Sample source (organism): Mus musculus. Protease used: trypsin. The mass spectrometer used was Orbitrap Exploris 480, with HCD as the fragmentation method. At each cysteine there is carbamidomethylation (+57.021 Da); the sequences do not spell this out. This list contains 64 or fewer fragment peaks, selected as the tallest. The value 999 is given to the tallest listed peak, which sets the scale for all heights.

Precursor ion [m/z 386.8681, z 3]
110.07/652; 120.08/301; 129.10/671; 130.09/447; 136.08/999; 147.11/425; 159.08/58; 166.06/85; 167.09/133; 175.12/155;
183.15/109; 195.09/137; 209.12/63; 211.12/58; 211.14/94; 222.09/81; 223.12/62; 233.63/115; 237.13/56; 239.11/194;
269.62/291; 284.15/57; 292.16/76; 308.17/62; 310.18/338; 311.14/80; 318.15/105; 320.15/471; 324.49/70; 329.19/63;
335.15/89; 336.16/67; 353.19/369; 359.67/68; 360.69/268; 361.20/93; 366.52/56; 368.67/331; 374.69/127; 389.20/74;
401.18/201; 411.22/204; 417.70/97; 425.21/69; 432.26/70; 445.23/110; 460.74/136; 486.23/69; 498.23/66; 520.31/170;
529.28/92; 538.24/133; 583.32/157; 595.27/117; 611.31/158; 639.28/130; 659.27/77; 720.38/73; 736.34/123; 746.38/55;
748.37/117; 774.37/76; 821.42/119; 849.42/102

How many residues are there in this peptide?
Residue count: 9.

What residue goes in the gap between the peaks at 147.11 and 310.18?
The interval measures 163.07 and matches tyrosine (Y), residue mass 163.06.

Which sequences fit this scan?
THERDPIYK (secure, 99%)

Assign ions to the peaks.
imm. Y 136.08, y1-18 129.10, imm. H 110.07, b5^2 320.15, y1-17 130.09, y1 147.11, y8^3 353.19, y2 310.18, b6^2 368.67, int(ERD) 401.18, b2 239.11, y4 520.31, y7^2 460.74, int(HERD) 538.24, b5 639.28, b6 736.34, a7 821.42, int(PI-28) 183.15, b7 849.42, int(PI) 211.14, y8^2 529.28, b5-18^2 311.14, y2-18 292.16, b7^2 425.21, b6-18^2 359.67, b8-17^2 498.23, a2 211.12